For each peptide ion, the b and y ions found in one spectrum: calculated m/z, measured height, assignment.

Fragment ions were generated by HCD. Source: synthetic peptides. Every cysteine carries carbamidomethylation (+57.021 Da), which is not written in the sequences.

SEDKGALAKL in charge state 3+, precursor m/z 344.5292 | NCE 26
132.102;38.9 (y1)
166.121;0.8 (y3++)
217.082;55.5 (b2)
222.663;15.9 (y4++)
258.181;1.8 (y5++)
259.116;2.8 (b5++)
260.197;87.3 (y2)
294.635;2.8 (b6++)
331.234;98.7 (y3)
332.109;5.6 (b3)
350.739;33.4 (y7++)
408.253;100.0 (y8++)
444.318;50.7 (y4)
450.743;3.1 (b9++)
472.774;32.4 (y9++)
515.355;12.6 (y5)
517.225;15.5 (b5)
572.377;80.4 (y6)
588.262;41.6 (b6)
700.472;6.6 (y7)
701.346;6.0 (b7)
772.384;2.9 (b8)
815.499;2.1 (y8)

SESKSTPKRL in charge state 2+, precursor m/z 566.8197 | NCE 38
217.082;25.4 (b2)
415.266;6.9 (y7++)
458.782;23.6 (y8++)
513.351;26.9 (y4)
614.398;25.8 (y5)
701.430;100.0 (y6)
829.525;14.2 (y7)
916.557;32.4 (y8)

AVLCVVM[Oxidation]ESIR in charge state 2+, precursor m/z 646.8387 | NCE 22
171.113;19.9 (b2)
175.119;4.7 (y1)
284.197;14.5 (b3)
288.203;4.5 (y2)
375.235;5.4 (y3)
425.229;0.4 (y7++)
444.228;11.6 (b4)
504.278;6.9 (y4)
505.244;25.3 (y8++)
543.296;11.9 (b5)
561.786;100.0 (y9++)
611.320;3.6 (y10++)
642.364;5.9 (b6)
651.313;17.8 (y5)
750.381;39.2 (y6)
789.400;2.7 (b7)
849.450;33.7 (y7)
918.442;3.4 (b8)
1005.474;2.8 (b9)
1009.481;42.5 (y8)
1118.558;0.5 (b10)
1122.565;19.9 (y9)